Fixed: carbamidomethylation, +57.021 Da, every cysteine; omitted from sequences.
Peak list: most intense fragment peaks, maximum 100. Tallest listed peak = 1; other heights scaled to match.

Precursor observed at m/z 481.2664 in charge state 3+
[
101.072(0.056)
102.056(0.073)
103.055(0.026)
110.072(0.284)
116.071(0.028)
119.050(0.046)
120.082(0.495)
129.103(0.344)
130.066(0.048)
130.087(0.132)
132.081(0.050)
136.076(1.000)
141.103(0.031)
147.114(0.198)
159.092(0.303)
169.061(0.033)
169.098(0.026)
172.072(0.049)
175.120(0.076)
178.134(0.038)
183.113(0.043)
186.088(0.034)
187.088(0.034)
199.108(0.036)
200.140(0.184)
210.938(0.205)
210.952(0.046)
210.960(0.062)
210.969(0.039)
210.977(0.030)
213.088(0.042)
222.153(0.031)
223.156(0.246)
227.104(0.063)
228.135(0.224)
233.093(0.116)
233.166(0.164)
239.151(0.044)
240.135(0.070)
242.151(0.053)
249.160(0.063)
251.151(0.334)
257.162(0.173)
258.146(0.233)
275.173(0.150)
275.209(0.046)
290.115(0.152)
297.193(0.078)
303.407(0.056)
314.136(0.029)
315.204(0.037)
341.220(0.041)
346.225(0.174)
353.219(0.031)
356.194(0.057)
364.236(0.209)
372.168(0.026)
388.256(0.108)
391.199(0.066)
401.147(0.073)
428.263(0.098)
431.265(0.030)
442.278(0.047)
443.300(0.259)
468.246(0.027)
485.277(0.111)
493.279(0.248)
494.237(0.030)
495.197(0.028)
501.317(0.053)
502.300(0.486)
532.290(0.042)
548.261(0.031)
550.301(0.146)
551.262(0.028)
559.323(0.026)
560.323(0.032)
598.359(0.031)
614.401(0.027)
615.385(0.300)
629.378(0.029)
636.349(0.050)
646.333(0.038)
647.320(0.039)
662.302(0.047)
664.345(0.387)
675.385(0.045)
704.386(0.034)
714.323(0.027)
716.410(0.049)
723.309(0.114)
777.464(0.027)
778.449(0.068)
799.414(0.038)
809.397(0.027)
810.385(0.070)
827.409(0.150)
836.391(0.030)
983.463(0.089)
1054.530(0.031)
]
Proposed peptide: HILEGNYLNIQK
Certainty: 0.99
Other possibilities: none in contention
PTMs: none
Molecular formula: C65H104N18O19
Share of listed intensity explained: 62%
Bonds covered: 10 of 11
Residues whose order the peaks leave open: H1-I2
Peaks accounted for: 147.114 (y1+ +K) | 275.173 (y2+ +Q) | 388.256 (y3+ +I) | 502.300 (y4+ +N) | 615.385 (y5+ +L) | 778.449 (y6+ +Y) | 251.151 (b2+ +HI) | 364.236 (b3+ +L) | 493.279 (b4+ +E) | 550.301 (b5+ +G) | 664.345 (b6+ +N) | 827.409 (b7+ +Y) | 1054.530 (b9+ +LN) | 129.103 (y1-H2O+) | 130.087 (y1-NH3+) | 257.162 (y2-H2O+) | 258.146 (y2-NH3+) | 485.277 (y4-NH3+) | 598.359 (y5-NH3+) | 346.225 (b3-H2O+) | 532.290 (b5-H2O+) | 646.333 (b6-H2O+) | 647.320 (b6-NH3+) | 809.397 (b7-H2O+) | 810.385 (b7-NH3+) | 223.156 (a2+) | 636.349 (a6+) | 799.414 (a7+) | 172.072 (int(GN)) | 200.140 (int(LN-CO)) | 228.135 (int(LN)) | 242.151 (int(IQ)) | 341.220 (int(LNI)) | 356.194 (int(NIQ)) | 391.199 (int(NYL)) | 101.072 (Imm-Q) | 102.056 (Imm-E) | 110.072 (Imm-H) | 136.076 (Imm-Y)

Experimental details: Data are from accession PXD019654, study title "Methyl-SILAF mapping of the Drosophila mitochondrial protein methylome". The analysed material came from Drosophila melanogaster. The proteins underwent trypsin digestion. Spectra were acquired by HCD fragmentation.